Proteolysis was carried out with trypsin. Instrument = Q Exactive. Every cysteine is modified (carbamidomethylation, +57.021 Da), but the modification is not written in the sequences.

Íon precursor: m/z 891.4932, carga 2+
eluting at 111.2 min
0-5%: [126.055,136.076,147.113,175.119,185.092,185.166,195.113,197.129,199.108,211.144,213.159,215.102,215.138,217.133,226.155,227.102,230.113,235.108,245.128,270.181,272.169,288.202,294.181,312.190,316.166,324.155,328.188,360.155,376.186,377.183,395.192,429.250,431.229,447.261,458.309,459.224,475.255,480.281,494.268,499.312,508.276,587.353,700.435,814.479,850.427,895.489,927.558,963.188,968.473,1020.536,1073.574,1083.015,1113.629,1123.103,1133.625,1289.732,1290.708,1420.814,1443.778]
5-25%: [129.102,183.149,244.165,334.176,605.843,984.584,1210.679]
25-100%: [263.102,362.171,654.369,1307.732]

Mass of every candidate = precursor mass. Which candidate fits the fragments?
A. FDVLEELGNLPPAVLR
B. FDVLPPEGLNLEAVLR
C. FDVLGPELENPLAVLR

B: FDVLPPEGLNLEAVLR.

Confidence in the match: 0.99
Peak identities: y12^2 (654.37) | y12 (1307.73) | b3 (362.17) | b2 (263.10) | y11 (1210.68) | y11^2 (605.84) | int. LP-CO (183.15) | y9 (984.58) | a3 (334.18) | y1 (175.12) | y10 (1113.63) | y4 (458.31) | y7 (814.48) | int. PPE (324.16) | y12-NH3 (1290.71) | a2 (235.11) | int. LP (211.14) | y6 (700.44) | a4 (447.26) | y5 (587.35) | int. PE (227.10) | y13 (1420.81) | y12-H2O (1289.73) | int. DV (215.10) | int. VL-CO (185.17) | int. DVL (328.19) | b4 (475.26) | y2 (288.20) | int. PP (195.11) | int. PE-CO (199.11) | int. VL (213.16) | y8 (927.56)